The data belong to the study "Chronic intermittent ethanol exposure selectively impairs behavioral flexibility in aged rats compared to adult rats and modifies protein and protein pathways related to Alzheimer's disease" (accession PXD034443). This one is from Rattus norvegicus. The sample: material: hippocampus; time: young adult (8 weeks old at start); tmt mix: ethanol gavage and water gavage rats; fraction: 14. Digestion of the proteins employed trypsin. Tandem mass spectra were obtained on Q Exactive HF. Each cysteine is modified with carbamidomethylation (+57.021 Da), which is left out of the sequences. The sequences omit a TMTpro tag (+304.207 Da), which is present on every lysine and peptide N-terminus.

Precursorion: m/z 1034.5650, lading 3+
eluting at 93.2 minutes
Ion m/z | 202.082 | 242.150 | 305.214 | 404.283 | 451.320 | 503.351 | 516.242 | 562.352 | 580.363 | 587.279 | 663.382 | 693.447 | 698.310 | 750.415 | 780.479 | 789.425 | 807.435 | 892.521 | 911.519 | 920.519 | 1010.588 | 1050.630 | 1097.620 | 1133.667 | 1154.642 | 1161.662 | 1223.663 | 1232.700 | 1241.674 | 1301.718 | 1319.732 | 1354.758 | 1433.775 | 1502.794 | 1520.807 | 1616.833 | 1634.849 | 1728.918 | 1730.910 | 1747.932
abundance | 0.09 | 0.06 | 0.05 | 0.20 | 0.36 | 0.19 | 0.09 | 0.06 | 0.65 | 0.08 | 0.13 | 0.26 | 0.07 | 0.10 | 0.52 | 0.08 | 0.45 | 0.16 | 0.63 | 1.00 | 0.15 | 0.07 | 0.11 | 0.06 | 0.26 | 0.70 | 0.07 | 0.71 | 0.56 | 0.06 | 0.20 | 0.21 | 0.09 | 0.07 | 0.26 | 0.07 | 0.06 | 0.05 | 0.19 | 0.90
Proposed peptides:
1. VVCSGLLQASNSNLISGSVMSIEK, probability 0.99
Calculated monoisotopic mass: 3100.6758 Da
Error: -0.8 ppm
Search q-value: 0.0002
Organism: Rattus norvegicus
Observed mass: 3100.673 Da
Peaks accounted for:
- 202.082: internal-SN
- 242.150: internal-LQ
- 305.214: cleaved tag
- 404.283: b1
- 451.320: y1
- 503.351: b2
- 562.352: y2-H2O
- 580.363: y2
- 663.382: b3
- 693.447: y3
- 750.415: b4
- 780.479: y4
- 789.425: b5-H2O
- 807.435: b5
- 892.521: a6
- 911.519: y5
- 920.519: b6
- 1010.588: y6
- 1097.620: y7
- 1133.667: a8
- 1154.642: y8
- 1161.662: b8
- 1223.663: y9-H2O
- 1232.700: b9
- 1241.674: y9
- 1301.718: b10-H2O
- 1319.732: b10
- 1354.758: y10
- 1433.775: b11
- 1502.794: b12-H2O
- 1520.807: b12
- 1616.833: b13-H2O
- 1634.849: b13
- 1730.910: b14-NH3
- 1747.932: b14